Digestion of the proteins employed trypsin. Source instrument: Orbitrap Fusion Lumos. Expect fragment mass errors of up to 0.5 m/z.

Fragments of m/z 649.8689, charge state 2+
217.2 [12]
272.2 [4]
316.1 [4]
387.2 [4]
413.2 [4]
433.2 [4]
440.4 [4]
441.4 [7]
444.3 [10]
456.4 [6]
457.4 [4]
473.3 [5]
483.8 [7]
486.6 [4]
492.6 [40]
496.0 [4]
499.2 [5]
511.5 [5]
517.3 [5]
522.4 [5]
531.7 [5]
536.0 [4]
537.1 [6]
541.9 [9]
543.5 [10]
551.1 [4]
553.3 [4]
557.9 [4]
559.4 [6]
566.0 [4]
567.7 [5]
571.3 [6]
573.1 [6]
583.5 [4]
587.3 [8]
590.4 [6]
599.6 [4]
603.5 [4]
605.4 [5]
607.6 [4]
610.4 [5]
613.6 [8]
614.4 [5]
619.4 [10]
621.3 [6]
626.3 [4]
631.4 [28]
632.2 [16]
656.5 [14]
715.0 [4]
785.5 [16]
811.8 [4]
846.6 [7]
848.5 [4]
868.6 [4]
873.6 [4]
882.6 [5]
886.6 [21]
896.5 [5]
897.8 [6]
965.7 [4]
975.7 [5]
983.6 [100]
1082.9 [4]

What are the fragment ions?
983.6 [y9], 492.6 [y9^2+], 886.6 [y8], 785.5 [y7], 656.5 [y6], 217.2 [b2], 444.3 [y4], 543.5 [y5], 541.9 [y10^2+], 316.1 [b3], 965.7 [y9-18], 868.6 [y8-18], 413.2 [b4], 387.2 [y3]

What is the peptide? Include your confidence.
TDVPTELVGVLR
Confidence in the match: confident, 99%